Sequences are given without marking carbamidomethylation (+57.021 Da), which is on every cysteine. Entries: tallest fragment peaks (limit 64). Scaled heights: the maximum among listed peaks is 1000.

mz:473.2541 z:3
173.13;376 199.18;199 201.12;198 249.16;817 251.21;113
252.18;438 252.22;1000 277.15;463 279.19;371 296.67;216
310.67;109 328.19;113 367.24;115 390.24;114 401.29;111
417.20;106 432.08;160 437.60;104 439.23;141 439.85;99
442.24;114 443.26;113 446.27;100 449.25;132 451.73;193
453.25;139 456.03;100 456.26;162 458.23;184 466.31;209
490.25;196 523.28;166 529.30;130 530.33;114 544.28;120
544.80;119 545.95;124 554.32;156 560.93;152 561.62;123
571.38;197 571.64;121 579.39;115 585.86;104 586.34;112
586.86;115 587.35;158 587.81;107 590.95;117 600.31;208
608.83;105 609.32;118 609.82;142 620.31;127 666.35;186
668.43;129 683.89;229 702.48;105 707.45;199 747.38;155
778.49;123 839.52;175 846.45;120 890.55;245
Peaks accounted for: {"401.29": "y3", "587.35": "y5", "747.38": "y6", "846.45": "y7", "544.80": "y8 2+", "609.32": "y9 2+", "201.12": "b2", "600.31": "y9-H2O 2+", "173.13": "a2", "609.82": "y9 2+ iso1"}
Candidate sequences:
1) SLEK[GG]VCADLIR | 90%
Share of listed intensity explained: 15%
Cleavages seen: 6 of 10
Observed mass: 1416.740 Da
Order taken from the database: S1-L2, A7-D8, L9-R11

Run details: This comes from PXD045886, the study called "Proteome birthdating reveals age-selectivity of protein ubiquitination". Biological source: Homo sapiens. Recorded for this sample: treatment: vehicle (DMSO). The proteins had been digested by trypsin. Precursors were fragmented using HCD; instrument: Orbitrap Fusion Lumos.